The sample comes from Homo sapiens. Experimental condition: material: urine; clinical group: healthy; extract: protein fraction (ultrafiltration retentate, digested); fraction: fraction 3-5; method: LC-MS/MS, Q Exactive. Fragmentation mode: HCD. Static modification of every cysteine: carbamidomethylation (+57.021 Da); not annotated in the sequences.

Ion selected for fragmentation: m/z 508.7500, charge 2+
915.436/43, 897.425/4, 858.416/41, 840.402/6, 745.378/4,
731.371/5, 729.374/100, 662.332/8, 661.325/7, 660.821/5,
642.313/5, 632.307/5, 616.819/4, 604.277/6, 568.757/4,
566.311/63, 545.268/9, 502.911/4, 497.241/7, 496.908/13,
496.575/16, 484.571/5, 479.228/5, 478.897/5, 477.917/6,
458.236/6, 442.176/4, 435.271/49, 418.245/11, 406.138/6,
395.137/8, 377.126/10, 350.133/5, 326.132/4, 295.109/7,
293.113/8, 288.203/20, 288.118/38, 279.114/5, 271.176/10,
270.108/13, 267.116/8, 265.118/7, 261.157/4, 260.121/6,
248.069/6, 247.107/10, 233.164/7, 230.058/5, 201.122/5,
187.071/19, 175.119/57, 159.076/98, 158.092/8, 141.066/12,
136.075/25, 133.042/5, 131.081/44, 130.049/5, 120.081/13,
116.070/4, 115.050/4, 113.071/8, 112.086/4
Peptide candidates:
1. TGEYMFIR, high
PTMs: none; Molecular formula: C46H69N11O13S; Theoretical neutral mass: 1015.4797 Da; Precursor error: +5.6 ppm; Source protein: Cubilin (CUBN, O60494); Residues: 2065-2072; Organism: Homo sapiens; Order taken from the database: none
Peak annotations:
y(1) +R: 175.119
y(2) +I: 288.203
y(3) +F: 435.271
y(4) +M: 566.311
y(5) +Y: 729.374
y(6) +E: 858.416
y(7) +G: 915.436
b(2) +TG: 159.076
b(3) +E: 288.118
y(1)-NH3: 158.092
y(2)-NH3: 271.176
y(3)-NH3: 418.245
y(6)-H2O: 840.402
y(7)-H2O: 897.425
b(2)-H2O: 141.066
b(3)-H2O: 270.108
a(2): 131.081
a(3): 260.121
int GE: 187.071
int FI-CO: 233.164
int FI: 261.157
int EY-CO: 265.118
int YM-CO: 267.116
int MF: 279.114
int EY: 293.113
int YM: 295.109
int GEY: 350.133
int YMF: 442.176
immonium R-NH3: 112.086
immonium F: 120.081
immonium Y: 136.075